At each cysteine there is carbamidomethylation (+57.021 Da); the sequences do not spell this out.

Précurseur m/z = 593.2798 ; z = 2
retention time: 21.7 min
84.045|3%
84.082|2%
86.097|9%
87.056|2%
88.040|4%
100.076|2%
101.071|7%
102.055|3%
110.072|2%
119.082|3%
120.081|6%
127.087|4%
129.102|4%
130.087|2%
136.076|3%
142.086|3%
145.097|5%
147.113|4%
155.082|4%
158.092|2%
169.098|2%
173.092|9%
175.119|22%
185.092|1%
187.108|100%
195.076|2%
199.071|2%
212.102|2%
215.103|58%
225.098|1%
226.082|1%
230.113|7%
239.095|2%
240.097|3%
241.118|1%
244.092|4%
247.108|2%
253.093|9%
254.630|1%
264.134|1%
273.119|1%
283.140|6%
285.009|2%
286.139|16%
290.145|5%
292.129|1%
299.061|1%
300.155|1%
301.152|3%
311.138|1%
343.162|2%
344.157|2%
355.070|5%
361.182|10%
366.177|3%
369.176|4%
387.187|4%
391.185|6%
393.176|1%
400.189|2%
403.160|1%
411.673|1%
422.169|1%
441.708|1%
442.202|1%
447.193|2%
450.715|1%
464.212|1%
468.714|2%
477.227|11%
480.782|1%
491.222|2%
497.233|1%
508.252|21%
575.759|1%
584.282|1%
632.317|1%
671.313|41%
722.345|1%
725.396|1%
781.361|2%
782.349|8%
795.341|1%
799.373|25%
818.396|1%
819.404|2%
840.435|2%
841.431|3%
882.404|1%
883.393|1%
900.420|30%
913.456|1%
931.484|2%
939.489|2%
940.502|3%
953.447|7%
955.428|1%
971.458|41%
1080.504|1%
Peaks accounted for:
m/z 84.05: Q-NH3 immonium
m/z 88.04: a1
m/z 101.07: Q immonium
m/z 120.08: F immonium
m/z 136.08: Y immonium
m/z 145.10: AT-CO internal
m/z 155.08: AT-H2O internal
m/z 158.09: y1-NH3
m/z 173.09: AT internal
m/z 175.12: y1
m/z 187.11: a2
m/z 212.10: TQ-H2O internal
m/z 215.10: b2
m/z 230.11: TQ internal
m/z 264.13: QY-CO internal
m/z 273.12: y2-NH3
m/z 283.14: ATQ-H2O internal
m/z 286.14: b3
m/z 290.15: y2
m/z 292.13: QY internal
m/z 301.15: ATQ internal
m/z 311.14: YF internal
m/z 344.16: y3-NH3
m/z 361.18: y3
m/z 369.18: b4-H2O
m/z 387.19: b4
m/z 391.19: y6-H2O++
m/z 393.18: TQY internal
m/z 400.19: y6++
m/z 441.71: y7-H2O++
m/z 442.20: y7-NH3++
m/z 450.72: y7++
m/z 464.21: ATQY internal
m/z 477.23: y8-H2O++
m/z 491.22: y4-NH3
m/z 497.23: b5-H2O
m/z 508.25: y4
m/z 671.31: y5
m/z 781.36: y6-H2O
m/z 782.35: y6-NH3
m/z 799.37: y6
m/z 882.40: y7-H2O
m/z 883.39: y7-NH3
m/z 900.42: y7
m/z 953.45: y8-H2O
m/z 971.46: y8
Possible identities:
1) DVATQYFADR (0.99)
PTMs: none; Calculated mass: 1184.5462 Da; Mass error: -1.0 ppm; Backbone bonds with an ion: 8 of 9; Taxon: Homo sapiens; Residues the ladder does not order: D1-V2

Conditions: Biological source: Homo sapiens. Fragmentation: HCD.